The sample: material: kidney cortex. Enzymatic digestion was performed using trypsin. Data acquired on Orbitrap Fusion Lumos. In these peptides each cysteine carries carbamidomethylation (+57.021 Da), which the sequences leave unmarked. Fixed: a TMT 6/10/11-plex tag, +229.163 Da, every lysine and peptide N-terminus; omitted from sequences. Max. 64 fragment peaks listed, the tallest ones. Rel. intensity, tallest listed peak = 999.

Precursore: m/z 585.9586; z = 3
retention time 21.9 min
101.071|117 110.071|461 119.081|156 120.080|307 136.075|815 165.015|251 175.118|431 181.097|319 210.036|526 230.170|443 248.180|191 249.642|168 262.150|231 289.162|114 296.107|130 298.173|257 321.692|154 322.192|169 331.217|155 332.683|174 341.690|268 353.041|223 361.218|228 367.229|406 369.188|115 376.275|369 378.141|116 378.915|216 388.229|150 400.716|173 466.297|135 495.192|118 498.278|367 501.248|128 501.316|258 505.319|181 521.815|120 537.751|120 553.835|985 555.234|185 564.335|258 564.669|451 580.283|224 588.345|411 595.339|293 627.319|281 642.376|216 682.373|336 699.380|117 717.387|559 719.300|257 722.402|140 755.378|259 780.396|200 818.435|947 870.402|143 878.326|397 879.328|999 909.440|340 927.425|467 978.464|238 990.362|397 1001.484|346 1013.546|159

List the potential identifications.
#1 HVESFGDQEHVSR (0.99)

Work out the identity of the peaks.
927.425 -> y8, 110.071 -> H immonium, 230.170 -> intact tag, 175.118 -> y1, 367.229 -> b1, 498.278 -> y4, 1001.484 -> b7, 682.373 -> b4, 120.080 -> F immonium, 595.339 -> b3, 627.319 -> y5, 341.690 -> b4++, 755.378 -> y6, 298.173 -> b3++, 262.150 -> y2, 361.218 -> y3, 580.283 -> p-NH3+++, 332.683 -> b4-H2O++, 249.642 -> y4++, 870.402 -> y7, 466.297 -> b2, 501.248 -> b7++, 537.751 -> y9++, 101.071 -> Q immonium, 369.188 -> y6-H2O++

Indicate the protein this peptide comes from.
LDL receptor related protein associated protein 1 (LRPAP1, A0ABI7ZB08), residues 463 to 475.

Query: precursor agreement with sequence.
The calculated m/z is 585.9586, so the error is 0.0 ppm.

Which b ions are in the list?
b1, b2, b3, b4 and b7.